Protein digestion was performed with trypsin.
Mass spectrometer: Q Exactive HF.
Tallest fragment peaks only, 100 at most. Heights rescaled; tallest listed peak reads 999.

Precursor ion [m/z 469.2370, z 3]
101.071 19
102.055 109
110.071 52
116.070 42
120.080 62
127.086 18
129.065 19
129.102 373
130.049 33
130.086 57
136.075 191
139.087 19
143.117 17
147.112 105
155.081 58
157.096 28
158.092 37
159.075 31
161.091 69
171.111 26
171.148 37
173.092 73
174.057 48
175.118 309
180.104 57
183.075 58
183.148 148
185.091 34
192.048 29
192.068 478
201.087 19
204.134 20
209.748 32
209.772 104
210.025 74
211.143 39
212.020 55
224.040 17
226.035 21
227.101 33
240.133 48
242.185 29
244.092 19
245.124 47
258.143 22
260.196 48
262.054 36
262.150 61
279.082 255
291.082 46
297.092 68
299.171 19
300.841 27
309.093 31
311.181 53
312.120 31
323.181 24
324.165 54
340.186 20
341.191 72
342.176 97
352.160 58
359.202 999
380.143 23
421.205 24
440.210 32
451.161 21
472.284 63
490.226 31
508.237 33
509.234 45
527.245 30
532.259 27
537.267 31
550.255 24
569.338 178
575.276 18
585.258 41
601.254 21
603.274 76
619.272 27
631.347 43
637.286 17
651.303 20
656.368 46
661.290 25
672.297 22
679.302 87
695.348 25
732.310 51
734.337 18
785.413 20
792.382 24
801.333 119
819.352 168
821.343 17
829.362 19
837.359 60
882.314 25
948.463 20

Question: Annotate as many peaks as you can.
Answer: y1 +R (175.118), y2 +S (262.150), y3 +P (359.202), y3++ (180.104), y4 +I (472.284), y5 +P (569.338), y6 +S (656.368), y7 +E (785.413), b2 +EA (201.087), b7 (837.359), y1-NH3 (158.092), y2-NH3 (245.124), y3-H2O (341.191), y3-NH3 (342.176), b2-H2O (183.075), b3-H2O (312.120), b4-H2O (440.210), b5-H2O (603.274), b6-H2O (732.310), b7-H2O (819.352), a1 (102.055), a2 (173.092), int(SP-CO) (157.096), int(PI-CO) (183.148), int(SP) (185.091), int(PI) (211.143), int(EK-H2O) (240.133), int(EK) (258.143), int(YES) (380.143), int(EKY) (421.205), int(KYES) (508.237), Imm-Y (136.075)

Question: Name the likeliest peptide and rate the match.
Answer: EAEKYESPIPSR
Confidence: confident
Could also be: none in contention

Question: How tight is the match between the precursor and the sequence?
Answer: The deviation from the calculated m/z of 469.2368 is +0.5 ppm.

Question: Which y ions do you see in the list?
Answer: y1, y2, y3, y4, y5, y6 and y7.